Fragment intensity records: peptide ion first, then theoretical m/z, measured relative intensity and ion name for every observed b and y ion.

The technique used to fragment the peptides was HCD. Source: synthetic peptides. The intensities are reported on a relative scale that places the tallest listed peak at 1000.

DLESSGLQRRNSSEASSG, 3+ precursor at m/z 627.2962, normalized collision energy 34
163.071 [468] y2
229.118 [351] b2
250.103 [53] y3
321.140 [5] y4
358.161 [68] b3
445.193 [9] b4
525.750 [6] y10^2
571.799 [15] b10^2
589.779 [13] y11^2
628.821 [26] b11^2
646.321 [16] y12^2
672.337 [56] b12^2
674.832 [63] y13^2
702.330 [56] b7
715.853 [37] b13^2
718.348 [128] y14^2
761.864 [621] y15^2
780.374 [333] b14^2
815.893 [162] b15^2
826.385 [1000] y16^2
859.409 [212] b16^2

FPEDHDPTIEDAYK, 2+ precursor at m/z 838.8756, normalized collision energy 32
147.113 [436] y1
245.128 [113] b2
310.176 [413] y2
381.213 [306] y3
489.198 [153] b4
496.240 [218] y4
526.738 [93] b9^2
594.780 [97] y10^2
625.283 [230] y5
626.257 [147] b5
648.773 [234] b11^2
652.294 [174] y11^2
716.815 [119] y12^2
738.367 [122] y6
741.284 [566] b6
765.341 [628] y13^2
765.823 [121] b13^2
936.467 [1000] y8
1051.494 [310] y9
1188.553 [231] y10
1296.538 [141] b11
1303.580 [111] y11
1367.575 [221] b12
1432.623 [125] y12

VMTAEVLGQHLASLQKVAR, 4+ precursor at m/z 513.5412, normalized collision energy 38
175.119 [418] y1
231.116 [182] b2
246.156 [144] y2
345.224 [266] y3
436.769 [46] y8^2
473.319 [306] y4
474.284 [62] y13^3
493.311 [52] y9^2
561.841 [408] y10^2
601.378 [197] y5
626.349 [39] b18^3
651.363 [49] y18^3
654.381 [415] y12^2
710.923 [479] y13^2
714.462 [99] y6
760.457 [294] y14^2
801.494 [486] y7
824.978 [201] y15^2
860.497 [121] y16^2
872.531 [1000] y8
985.615 [550] y9
1122.674 [270] y10
1307.754 [93] y12

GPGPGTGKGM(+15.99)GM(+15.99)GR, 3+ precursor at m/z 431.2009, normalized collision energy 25
155.081 [308] b2
175.119 [66] y1
212.103 [189] b3
413.189 [47] y8^2
436.197 [42] y4
463.713 [93] y9^2
492.223 [230] y10^2
540.750 [427] y11^2
569.261 [1000] y12^2
640.254 [55] y6

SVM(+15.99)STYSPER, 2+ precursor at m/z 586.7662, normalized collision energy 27
175.119 [151] y1
187.108 [381] b2
334.143 [386] b3
401.214 [280] y3
421.175 [117] b4
488.246 [535] y4
493.716 [1000] y8^2
522.223 [110] b5
651.310 [700] y5
752.357 [435] y6
839.389 [779] y7
986.425 [492] y8

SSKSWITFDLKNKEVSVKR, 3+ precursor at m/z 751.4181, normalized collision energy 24
175.071 [31] b2
175.119 [274] y1
303.166 [176] b3
390.198 [199] b4
480.285 [114] y8^2
489.314 [84] y4
544.333 [85] y9^2
576.278 [106] b5
588.383 [109] y5
600.875 [506] y10^2
647.346 [43] b11^2
704.367 [47] b12^2
717.425 [133] y6
731.922 [57] y12^2
768.414 [102] b13^2
782.446 [483] y13^2
832.936 [53] b14^2
838.988 [488] y14^2
845.520 [105] y7
932.028 [445] y15^2
959.563 [167] y8
975.544 [1000] y16^2
1039.568 [120] b18^2
1039.591 [120] y17^2
1052.505 [104] b9

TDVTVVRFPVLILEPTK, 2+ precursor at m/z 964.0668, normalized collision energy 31
147.113 [167] y1
248.160 [54] y2
345.213 [1000] y3
474.256 [132] y4
557.816 [44] b10^2
587.340 [136] y5
614.358 [136] b11^2
670.900 [101] b12^2
700.424 [49] y6
856.029 [325] y15^2
1114.625 [60] b10
1227.710 [197] b11
1340.794 [163] b12
1453.878 [115] b13
1582.920 [380] b14

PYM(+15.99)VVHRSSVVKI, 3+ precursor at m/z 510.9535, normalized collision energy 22
132.102 [300] y1
260.197 [172] y2
261.123 [209] b2
394.753 [62] y7^2
408.159 [92] b3
450.231 [57] b7^2
463.283 [117] y8^2
512.817 [91] y9^2
562.351 [179] y10^2
586.798 [295] b10^2
606.296 [68] b5
635.869 [634] y11^2
636.332 [1000] b11^2
700.379 [468] b12^2
717.400 [381] y12^2